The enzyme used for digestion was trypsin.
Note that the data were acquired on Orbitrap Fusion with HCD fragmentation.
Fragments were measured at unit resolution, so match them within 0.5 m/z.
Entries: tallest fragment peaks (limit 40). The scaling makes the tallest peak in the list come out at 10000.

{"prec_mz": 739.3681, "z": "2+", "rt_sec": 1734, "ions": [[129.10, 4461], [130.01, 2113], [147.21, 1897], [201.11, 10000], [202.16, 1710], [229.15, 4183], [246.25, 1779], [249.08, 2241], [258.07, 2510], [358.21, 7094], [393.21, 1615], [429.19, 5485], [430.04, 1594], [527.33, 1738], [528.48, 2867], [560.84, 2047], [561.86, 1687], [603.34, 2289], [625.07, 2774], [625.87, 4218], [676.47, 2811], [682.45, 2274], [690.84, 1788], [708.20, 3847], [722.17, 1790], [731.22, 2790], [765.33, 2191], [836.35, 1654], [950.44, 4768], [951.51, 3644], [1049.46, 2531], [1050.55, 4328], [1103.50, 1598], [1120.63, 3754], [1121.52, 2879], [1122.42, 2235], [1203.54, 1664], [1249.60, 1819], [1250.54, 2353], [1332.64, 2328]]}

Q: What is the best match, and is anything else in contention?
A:
1. DLEAVNQRFEEK	very strong

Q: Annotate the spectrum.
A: a2 (201.11); b3 (358.21); b4 (429.19); y7 (950.44); y1-H2O (129.10); b2 (229.15); y5 (708.20); y9 (1120.63); y7 13C (951.51); y9 13C (1121.52); y8 (1049.46); y2-H2O (258.07); y9 2+ (560.84); y1 (147.21); y10 (1249.60); y6 (836.35); y9-NH3 (1103.50); b4 13C (430.04)

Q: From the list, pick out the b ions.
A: b2, b3 and b4.

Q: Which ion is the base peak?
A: m/z 201.11 is labelled a2, which refers to the first 2 residues (DL), charge 1+, minus CO.

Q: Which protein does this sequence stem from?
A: Myosin-9 (myh9.L, O93522), residues 1393 to 1404 (not unique: other genes encoding it, 1).

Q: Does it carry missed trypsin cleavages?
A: No cut occurred after R8, so the count is 1.